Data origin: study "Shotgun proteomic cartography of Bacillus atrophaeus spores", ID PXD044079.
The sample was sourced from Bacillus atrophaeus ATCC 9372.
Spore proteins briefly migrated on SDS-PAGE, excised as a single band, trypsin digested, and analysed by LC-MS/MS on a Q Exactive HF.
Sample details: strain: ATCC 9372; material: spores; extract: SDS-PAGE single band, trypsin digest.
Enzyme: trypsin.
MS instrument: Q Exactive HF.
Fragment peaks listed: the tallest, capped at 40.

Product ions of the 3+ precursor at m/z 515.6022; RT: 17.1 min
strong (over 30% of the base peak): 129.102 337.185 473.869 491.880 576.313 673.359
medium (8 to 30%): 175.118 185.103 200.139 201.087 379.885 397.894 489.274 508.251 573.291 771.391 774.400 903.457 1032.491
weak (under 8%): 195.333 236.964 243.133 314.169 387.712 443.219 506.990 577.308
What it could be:
- AKAEIEETPSGKER (confident, 99%)
PTMs: none; Calculated monoisotopic mass: 1543.7842 Da; Cleavages seen: 9 of 13; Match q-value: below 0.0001; Protein match: DNA gyrase subunit A (gyrA, A0ABM5M3A3)
Peak assignments: y1 at 175.118, y4 at 489.274, y5 at 576.313, y6 at 673.359, y6++ at 337.185, y7 at 774.400, y7++ at 387.712, y8 at 903.457, y9 at 1032.491, y10++ at 573.291, b2 at 200.139, b7 at 771.391, y8-H2O++ at 443.219, internal AE at 201.087, internal EI at 243.133, internal AEI at 314.169